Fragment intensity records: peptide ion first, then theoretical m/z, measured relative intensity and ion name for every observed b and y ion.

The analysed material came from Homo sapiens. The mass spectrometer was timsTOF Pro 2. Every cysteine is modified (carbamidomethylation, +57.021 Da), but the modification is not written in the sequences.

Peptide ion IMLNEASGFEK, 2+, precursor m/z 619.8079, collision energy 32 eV
245.132 942 b2
358.216 471 b3
423.224 754 y3
472.259 679 b4
480.245 679 y4
567.277 471 y5
638.314 603 y6
767.357 735 y7
881.400 961 y8
994.484 999 y9
1125.525 716 y10

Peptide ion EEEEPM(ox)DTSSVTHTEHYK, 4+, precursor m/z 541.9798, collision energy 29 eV
259.092 350 b2
310.176 605 y2
388.135 219 b3
407.696 508 y6^2
447.235 394 y3
458.220 859 y7^2
507.754 491 y8^2
517.178 394 b4
551.270 798 y9^2
576.278 359 y4
594.786 999 y10^2
614.230 430 b5
645.310 683 y11^2
677.325 579 y5
702.823 719 y12^2
776.341 202 y13^2
814.384 394 y6
824.867 184 y14^2
915.432 464 y7
1014.500 96 y8
1188.564 237 y10

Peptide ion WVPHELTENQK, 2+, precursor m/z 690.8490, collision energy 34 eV
286.155 999 b2
389.214 539 y3
520.267 699 b4
732.389 480 y6
861.431 480 y7
1095.543 639 y9